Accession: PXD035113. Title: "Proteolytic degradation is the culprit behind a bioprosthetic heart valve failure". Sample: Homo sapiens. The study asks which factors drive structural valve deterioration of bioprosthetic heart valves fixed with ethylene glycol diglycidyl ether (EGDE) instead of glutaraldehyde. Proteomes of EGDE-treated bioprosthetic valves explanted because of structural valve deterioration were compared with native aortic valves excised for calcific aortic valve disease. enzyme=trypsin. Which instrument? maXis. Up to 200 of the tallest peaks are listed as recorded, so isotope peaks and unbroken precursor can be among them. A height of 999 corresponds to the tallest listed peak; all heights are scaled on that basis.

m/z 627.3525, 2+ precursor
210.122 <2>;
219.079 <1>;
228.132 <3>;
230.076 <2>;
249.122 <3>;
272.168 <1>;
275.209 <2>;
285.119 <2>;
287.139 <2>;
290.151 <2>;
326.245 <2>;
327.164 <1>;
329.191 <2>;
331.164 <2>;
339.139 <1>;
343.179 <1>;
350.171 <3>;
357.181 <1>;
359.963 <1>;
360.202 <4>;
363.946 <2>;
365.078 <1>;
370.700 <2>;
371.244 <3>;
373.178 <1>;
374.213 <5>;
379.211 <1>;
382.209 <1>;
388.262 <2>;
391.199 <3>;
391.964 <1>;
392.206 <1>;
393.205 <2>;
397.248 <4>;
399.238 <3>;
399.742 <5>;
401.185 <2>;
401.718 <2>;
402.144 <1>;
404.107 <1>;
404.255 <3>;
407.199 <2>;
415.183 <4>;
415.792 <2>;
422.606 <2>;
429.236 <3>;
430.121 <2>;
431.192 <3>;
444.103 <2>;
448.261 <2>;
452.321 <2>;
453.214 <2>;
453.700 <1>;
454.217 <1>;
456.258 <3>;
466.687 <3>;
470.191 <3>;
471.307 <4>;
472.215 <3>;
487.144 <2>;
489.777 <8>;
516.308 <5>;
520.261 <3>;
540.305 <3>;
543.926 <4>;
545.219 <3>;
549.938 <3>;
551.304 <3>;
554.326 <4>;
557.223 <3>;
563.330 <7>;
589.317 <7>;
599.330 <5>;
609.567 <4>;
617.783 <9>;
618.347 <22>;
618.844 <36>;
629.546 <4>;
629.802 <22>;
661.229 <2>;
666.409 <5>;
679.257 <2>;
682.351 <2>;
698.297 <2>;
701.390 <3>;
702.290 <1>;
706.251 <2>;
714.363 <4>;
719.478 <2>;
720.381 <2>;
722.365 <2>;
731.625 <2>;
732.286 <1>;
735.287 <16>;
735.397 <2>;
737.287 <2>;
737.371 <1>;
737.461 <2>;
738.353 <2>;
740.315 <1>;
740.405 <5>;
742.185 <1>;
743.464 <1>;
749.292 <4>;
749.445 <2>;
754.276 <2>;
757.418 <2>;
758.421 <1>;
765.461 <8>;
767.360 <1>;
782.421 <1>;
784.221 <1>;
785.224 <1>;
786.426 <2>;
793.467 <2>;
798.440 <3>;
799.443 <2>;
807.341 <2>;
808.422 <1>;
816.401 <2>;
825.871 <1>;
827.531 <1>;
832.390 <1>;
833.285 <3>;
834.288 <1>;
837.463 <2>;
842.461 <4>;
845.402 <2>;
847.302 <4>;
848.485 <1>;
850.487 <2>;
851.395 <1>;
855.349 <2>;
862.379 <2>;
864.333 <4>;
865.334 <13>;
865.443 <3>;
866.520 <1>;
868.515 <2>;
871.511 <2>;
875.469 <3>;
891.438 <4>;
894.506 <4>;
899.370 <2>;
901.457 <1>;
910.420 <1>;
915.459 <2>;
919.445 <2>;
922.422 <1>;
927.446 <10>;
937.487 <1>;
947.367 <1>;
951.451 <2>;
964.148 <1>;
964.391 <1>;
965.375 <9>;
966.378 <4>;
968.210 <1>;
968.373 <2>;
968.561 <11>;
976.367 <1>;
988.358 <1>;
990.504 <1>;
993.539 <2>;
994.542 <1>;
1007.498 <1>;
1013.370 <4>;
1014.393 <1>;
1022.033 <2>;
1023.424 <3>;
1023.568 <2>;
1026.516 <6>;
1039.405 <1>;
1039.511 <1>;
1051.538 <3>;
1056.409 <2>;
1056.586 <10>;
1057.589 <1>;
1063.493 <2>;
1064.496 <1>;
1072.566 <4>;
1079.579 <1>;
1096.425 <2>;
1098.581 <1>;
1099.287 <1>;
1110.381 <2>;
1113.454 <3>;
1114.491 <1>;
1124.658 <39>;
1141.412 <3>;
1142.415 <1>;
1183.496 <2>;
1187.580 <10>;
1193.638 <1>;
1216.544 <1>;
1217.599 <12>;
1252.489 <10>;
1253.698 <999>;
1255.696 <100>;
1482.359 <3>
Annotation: 360.202 y3 +QGR; 701.390 y6 +LVE; 798.440 y7 +P; 968.561 y9 +LG; 1124.658 y10 +R; 399.238 b3 +ERL; 456.258 b4 +G; 765.461 b7 +PLV; 894.506 b8 +E; 1079.579 b10 +QG; 540.305 b10^2+; 343.179 y3-NH3; 472.215 y4-NH3; 837.463 y8-H2O; 554.326 y10-NH3^2+; 382.209 b3-NH3; 371.244 a3; 618.347 parent-H2O^2+; 618.844 parent-NH3^2+; 1253.698 parent; 799.443 y7 isotope
Sequences that fit:
  ERLGPLVEQGR, probability 60%